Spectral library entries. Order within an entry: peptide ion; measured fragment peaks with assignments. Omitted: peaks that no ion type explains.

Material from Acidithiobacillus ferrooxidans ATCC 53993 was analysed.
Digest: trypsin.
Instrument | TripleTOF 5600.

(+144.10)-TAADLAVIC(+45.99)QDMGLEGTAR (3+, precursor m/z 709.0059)
175.12	7	y1
218.16	4	a1
229.13	4	y2-NH3
246.16	9	b1
278.06	6	int. C(+45.99)Q
304.09	5	int. DMG
317.19	5	b2
360.24	4	a3
387.20	5	y4-NH3
388.23	16	b3
393.09	9	int. C(+45.99)QD
404.23	16	y4
503.25	100	b4
533.27	13	y5
616.34	57	b5
646.34	7	y6
687.37	96	b6
703.36	21	y7
786.44	33	b7
816.40	4	y8-H2O
834.41	30	y8
899.52	5	b8
931.45	4	y18-H2O^2
949.43	20	y9
1060.48	11	y10-NH3
1077.49	10	y10
1208.46	6	y11-H2O
1226.49	13	y11
1339.57	7	y12
Estimated confidence: 0.99

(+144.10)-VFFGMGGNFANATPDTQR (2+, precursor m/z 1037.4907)
175.12	5	y1
216.19	26	a1
244.18	40	b1
286.15	5	y2-NH3
303.18	5	y2
363.26	8	a2
391.25	36	b2
404.23	57	y3
519.24	11	y4
595.33	65	b4
599.27	26	y5-NH3
616.30	64	y5
700.32	10	y6-NH3
717.35	30	y6
783.39	20	b6
788.39	22	y7
840.41	11	b7
885.40	10	y8-NH3
902.43	31	y8
973.47	40	y9
1028.98	6	precursor-NH3^2
1101.53	23	b9
1120.52	19	y10
1172.58	16	b10
1234.58	14	y11
1286.59	14	b11
1291.61	33	y12
1331.59	9	y13-NH3
1348.61	72	y13
1357.64	10	b12
1440.67	13	b13-H2O
1479.67	38	y14
1518.65	19	y15-H2O
1536.66	100	y15
1666.74	6	y16-NH3
1683.76	71	y16
Estimated confidence: 0.99

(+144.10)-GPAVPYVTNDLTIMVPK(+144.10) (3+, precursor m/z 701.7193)
136.08	9	Imm-Y
291.22	62	y1
370.22	53	b3
388.27	100	y2
441.29	25	a4
469.29	84	b4
729.40	39	b6
828.47	21	b7
832.50	11	y6
1026.53	7	b9-NH3
1157.63	8	y9-NH3
1158.59	14	b10
Estimated confidence: 0.99